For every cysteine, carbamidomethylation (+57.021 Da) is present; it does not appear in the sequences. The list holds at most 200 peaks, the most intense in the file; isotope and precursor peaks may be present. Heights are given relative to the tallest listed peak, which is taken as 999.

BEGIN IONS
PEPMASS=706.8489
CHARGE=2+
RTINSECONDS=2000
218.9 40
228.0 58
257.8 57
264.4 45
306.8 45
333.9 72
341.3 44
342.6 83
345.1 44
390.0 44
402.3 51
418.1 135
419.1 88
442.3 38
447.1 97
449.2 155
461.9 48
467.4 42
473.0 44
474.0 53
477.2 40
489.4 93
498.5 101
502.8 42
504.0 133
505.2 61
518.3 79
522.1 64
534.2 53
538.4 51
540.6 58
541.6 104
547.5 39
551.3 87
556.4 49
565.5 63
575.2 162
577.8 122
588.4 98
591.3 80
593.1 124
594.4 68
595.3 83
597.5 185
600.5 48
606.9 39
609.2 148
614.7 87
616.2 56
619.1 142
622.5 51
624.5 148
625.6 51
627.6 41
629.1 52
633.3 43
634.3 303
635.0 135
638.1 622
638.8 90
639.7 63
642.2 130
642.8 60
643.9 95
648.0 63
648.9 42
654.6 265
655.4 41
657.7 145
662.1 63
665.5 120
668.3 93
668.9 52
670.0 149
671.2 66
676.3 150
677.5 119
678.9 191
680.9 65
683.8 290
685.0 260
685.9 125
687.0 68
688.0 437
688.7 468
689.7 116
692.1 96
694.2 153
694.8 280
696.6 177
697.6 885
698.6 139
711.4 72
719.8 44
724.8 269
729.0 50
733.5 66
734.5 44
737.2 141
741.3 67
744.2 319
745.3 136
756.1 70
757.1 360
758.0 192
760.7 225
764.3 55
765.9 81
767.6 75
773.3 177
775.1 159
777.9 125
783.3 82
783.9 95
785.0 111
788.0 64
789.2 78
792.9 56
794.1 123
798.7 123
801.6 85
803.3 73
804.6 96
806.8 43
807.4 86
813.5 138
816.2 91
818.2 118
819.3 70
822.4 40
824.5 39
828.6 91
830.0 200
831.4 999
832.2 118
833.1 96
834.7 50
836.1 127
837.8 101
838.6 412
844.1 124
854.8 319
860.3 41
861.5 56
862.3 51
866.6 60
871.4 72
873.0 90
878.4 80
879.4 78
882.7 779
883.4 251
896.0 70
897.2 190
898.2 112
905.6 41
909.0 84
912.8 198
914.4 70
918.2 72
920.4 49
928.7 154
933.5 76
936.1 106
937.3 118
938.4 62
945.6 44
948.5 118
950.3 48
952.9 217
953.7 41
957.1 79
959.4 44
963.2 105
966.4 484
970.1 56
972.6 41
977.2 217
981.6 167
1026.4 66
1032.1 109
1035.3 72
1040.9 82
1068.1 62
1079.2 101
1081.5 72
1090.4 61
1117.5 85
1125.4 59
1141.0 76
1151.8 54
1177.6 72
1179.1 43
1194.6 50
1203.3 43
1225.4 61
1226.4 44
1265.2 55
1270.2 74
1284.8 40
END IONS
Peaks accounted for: 551.3 (y4) | 638.1 (y5 +S) | 737.2 (y6 +V) | 838.6 (y7 +T) | 966.4 (y9 +GA) | 447.1 (b4) | 504.0 (b5 +G) | 575.2 (b6 +A) | 676.3 (b7 +T) | 418.1 (y3-H2O) | 959.4 (b10-H2O) | 697.6 (precursor-H2O^2+)
Match: FADIGATVSDNFR, probability 0.99
Molecular formula: C62H93N17O21
Precursor error: +7.1 ppm
Protein match: Phosphopentomutase (deoB, A0A2T5ILM8)
Position in protein: 362-374
Protein's organism: Trichococcus patagoniensis
Neutral mass: 1411.683 Da
Order not shown by the fragments: F1-I4, D10-R13

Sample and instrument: Derived from Trichococcus patagoniensis. Sample details: strain: DSM 18806T; material: cells; treatment: growth at 0 °C; extract: French press lysate, in-gel tryptic digest; fraction: gel slice c. The peptides result from digestion with trypsin. The mass spectrometer used was LTQ Orbitrap, with CID as the fragmentation method. MS2 resolution: low (0.5 m/z tolerance).